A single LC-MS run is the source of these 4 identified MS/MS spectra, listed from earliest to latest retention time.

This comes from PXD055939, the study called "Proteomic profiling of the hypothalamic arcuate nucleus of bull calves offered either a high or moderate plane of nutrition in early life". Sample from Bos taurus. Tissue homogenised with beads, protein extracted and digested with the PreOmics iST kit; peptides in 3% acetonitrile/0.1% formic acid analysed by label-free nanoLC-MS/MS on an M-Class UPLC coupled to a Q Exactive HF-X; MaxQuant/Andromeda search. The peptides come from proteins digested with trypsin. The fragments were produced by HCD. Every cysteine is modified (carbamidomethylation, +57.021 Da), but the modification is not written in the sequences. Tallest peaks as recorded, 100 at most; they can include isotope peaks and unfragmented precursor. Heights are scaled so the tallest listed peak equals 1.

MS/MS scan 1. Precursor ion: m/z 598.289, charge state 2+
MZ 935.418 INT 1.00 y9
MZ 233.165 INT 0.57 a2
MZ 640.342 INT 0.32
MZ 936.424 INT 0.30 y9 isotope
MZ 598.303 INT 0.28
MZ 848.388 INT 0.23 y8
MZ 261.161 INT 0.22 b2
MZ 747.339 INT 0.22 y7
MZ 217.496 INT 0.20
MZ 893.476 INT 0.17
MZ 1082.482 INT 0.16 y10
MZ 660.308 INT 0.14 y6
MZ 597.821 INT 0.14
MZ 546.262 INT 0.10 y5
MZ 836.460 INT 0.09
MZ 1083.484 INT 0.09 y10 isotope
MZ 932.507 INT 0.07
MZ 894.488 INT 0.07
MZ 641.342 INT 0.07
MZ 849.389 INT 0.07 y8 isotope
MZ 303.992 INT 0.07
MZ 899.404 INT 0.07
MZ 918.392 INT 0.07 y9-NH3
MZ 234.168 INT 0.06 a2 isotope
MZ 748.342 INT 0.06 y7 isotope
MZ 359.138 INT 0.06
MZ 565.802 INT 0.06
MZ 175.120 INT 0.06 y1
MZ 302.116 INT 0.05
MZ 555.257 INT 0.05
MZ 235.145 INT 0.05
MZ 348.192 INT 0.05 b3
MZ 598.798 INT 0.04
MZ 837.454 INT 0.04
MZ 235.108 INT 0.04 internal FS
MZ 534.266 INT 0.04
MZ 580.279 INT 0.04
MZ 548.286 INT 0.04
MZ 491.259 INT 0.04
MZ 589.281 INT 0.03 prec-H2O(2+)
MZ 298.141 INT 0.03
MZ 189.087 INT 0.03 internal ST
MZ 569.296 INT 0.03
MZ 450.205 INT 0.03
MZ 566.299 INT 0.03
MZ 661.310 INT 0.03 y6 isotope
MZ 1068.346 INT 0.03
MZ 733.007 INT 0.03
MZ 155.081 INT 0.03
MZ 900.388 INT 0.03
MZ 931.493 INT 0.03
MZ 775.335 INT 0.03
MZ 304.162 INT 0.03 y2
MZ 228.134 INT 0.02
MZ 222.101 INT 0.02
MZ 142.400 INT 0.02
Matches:
1. IFSTSNGGQER 0.99
Theoretical neutral mass: 1194.5629 Da | Explained intensity: 60% | Bonds covered: 8 of 10 | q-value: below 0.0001 | Residues the ladder does not order: G7-Q9

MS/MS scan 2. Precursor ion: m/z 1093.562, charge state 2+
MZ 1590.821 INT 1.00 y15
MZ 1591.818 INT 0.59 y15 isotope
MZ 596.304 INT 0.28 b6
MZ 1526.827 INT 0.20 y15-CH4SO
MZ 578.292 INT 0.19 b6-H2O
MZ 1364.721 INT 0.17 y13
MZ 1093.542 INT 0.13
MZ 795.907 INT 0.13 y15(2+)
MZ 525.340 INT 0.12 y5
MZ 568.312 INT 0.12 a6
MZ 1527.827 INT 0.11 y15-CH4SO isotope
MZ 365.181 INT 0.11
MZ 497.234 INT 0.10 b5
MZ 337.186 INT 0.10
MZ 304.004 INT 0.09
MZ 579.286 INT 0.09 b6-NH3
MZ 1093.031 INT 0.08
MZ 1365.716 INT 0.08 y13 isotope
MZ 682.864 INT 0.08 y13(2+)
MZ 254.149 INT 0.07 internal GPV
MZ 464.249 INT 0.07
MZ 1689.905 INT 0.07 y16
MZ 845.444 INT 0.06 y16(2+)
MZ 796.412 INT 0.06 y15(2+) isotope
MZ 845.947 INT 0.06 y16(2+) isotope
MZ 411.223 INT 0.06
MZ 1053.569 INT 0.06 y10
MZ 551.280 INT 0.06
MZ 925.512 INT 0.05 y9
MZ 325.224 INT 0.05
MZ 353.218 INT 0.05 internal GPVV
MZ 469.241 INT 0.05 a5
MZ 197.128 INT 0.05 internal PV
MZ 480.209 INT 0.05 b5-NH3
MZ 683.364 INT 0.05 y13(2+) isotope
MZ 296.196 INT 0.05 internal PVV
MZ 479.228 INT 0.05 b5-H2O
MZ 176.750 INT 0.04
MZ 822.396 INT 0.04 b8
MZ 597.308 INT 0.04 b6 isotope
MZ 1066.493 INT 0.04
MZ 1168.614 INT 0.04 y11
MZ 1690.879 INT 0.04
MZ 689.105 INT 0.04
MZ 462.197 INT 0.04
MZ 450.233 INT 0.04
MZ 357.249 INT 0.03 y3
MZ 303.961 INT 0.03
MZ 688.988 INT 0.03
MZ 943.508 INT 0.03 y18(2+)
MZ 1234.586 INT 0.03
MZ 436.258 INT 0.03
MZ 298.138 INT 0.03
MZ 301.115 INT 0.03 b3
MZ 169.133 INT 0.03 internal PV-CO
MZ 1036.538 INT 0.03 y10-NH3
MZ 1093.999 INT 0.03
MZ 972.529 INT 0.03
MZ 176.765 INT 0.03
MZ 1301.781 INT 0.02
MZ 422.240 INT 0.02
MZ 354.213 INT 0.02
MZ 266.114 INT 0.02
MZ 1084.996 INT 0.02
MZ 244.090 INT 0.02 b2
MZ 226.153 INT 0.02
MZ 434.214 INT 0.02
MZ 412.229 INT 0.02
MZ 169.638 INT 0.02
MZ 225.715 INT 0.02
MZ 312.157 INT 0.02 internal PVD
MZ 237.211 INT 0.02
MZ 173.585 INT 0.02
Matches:
1. DQGPVVPEPVDQGPM(+15.99)VPAPIK 0.99
Theoretical neutral mass: 2185.1089 Da | Explained intensity: 74% | Bonds covered: 10 of 20 | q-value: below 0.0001 | Residues the ladder does not order: D1-Q2, P4-V5, P7-E8, P9-V10, G13-V16, P17-A18, P19-K21

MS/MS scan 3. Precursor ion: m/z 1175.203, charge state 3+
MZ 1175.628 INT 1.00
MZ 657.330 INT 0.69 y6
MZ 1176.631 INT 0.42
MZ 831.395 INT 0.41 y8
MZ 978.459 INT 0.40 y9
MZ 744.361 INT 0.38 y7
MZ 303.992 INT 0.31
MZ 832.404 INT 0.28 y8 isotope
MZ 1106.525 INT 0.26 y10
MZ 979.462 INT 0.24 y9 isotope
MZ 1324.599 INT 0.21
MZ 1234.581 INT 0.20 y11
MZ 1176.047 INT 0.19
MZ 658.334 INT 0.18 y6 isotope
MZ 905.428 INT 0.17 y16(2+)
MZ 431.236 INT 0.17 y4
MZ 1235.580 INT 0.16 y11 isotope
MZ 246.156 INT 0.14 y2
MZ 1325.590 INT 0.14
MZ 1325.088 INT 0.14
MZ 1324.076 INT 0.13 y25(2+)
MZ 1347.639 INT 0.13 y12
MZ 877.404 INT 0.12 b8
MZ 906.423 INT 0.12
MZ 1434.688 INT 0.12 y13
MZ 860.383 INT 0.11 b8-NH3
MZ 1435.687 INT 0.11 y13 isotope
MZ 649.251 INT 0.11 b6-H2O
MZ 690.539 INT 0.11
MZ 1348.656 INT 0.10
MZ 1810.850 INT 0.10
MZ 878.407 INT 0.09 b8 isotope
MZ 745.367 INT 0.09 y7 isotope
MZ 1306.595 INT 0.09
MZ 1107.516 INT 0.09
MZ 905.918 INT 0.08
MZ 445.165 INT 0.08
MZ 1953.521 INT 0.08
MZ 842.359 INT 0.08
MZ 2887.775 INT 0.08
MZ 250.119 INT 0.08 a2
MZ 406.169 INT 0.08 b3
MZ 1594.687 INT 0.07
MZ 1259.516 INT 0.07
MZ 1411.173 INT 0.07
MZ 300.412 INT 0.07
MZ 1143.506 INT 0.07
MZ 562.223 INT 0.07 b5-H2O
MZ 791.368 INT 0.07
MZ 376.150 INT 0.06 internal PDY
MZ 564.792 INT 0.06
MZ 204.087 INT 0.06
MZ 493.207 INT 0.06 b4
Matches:
1. NYQSSSPLPTAGSSYSSPDYSLQQFSSPEGQAR 0.90
Theoretical neutral mass: 3522.5811 Da | Explained intensity: 56% | Bonds covered: 14 of 32 | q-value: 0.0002 | Residues the ladder does not order: N1-Q3, S5-L8, P9-S17, P18-Y20, P28-E29, G30-Q31, A32-R33

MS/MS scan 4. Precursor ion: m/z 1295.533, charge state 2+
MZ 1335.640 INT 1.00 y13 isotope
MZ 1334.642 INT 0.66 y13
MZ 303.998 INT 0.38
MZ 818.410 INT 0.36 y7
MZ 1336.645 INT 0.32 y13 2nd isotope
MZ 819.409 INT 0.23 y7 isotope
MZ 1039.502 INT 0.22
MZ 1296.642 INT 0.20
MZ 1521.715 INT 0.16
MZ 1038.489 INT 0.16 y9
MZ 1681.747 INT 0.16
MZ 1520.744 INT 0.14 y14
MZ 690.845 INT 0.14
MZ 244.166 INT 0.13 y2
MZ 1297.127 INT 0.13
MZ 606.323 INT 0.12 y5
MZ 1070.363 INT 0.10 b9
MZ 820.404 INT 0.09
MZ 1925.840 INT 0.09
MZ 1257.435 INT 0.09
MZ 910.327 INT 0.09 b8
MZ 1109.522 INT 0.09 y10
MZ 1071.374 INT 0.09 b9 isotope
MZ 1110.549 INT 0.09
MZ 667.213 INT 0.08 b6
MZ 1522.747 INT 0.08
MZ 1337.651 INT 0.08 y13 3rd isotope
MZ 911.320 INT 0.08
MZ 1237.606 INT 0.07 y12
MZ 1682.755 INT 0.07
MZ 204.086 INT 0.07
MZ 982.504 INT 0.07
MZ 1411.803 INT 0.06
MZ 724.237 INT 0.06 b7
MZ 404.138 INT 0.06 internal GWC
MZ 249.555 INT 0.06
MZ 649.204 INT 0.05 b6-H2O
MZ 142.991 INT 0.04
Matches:
1. DGSDYEGWCWPGAAGYPDFTNPK 0.99
Theoretical neutral mass: 2589.0543 Da | Explained intensity: 63% | Bonds covered: 11 of 22 | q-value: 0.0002 | Residues the ladder does not order: D1-E6, G12-A13, G15-Y16, P17-D18, F19-N21, P22-K23